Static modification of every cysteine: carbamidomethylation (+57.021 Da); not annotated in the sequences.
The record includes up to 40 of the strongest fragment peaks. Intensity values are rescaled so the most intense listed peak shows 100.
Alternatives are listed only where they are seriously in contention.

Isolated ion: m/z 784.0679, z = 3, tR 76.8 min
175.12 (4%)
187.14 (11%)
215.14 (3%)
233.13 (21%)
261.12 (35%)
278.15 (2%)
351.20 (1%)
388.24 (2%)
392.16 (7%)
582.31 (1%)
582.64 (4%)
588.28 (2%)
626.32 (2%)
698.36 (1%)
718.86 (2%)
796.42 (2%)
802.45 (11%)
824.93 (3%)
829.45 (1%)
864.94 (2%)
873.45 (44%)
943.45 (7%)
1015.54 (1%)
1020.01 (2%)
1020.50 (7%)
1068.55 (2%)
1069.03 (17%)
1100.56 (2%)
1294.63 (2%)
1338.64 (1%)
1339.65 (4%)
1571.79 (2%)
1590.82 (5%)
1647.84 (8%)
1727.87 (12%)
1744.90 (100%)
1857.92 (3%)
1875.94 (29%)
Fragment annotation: 1744.90: y16, 261.12: internal PY, 1875.94: y17, 233.13: internal PY-CO, 1727.87: y16-NH3, 187.14: a2, 802.45: y7, 1647.84: y15, 392.16: internal PYM, 1590.82: y14, 175.12: y1, 1857.92: y17-H2O, 215.14: b2, 588.28: b5-H2O, 388.24: y3, 1020.01: y18++, 1100.56: y10-NH3, 351.20: internal PGPV
Peptide call: TLPYMPGPVNYVTDAITEGRR 90%
Molecular formula: C104H164N28O32S; Calculated mass: 2349.1787 Da; Explained intensity: 70%

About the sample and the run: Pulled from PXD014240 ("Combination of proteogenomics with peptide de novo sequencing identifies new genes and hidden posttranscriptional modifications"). Source organism: Sordaria macrospora. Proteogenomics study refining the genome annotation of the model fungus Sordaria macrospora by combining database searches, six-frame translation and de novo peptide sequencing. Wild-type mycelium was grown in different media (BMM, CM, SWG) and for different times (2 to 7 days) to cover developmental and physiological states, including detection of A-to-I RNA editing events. The sample: strain: R19027 (wild type); genotype: wild type; genome: PRJNA391581; material: mycelium; time: 7 days; medium: BMM liquid medium; method: trypsin digestion, pH 8. Protease used: trypsin.